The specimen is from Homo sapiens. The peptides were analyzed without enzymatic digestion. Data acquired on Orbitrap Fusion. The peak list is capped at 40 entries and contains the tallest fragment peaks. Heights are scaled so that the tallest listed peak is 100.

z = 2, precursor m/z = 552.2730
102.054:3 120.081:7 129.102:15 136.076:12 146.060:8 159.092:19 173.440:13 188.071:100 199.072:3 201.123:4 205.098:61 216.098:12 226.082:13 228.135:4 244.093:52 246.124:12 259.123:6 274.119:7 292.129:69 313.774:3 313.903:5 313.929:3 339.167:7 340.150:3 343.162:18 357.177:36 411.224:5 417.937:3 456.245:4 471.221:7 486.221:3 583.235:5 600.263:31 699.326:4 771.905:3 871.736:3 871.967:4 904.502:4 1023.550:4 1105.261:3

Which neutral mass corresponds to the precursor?
Result 1102.531 Da; calc: (m/z − 1.00728) × 2.

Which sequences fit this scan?
NEINEVLSW
ID confidence: 99%

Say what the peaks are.
205.098: y1; 292.129: y2; 244.093: b2; 357.177: b3; 471.221: b4; 600.263: b5; 699.326: b6; 274.119: y2-H2O; 226.082: b2-H2O; 339.167: b3-H2O; 340.150: b3-NH3; 583.235: b5-NH3; 216.098: a2; 201.123: LS internal; 228.135: IN internal; 343.162: NEV internal; 456.245: INEV internal; 486.221: EINE internal; 102.054: imm. E; 159.092: imm. W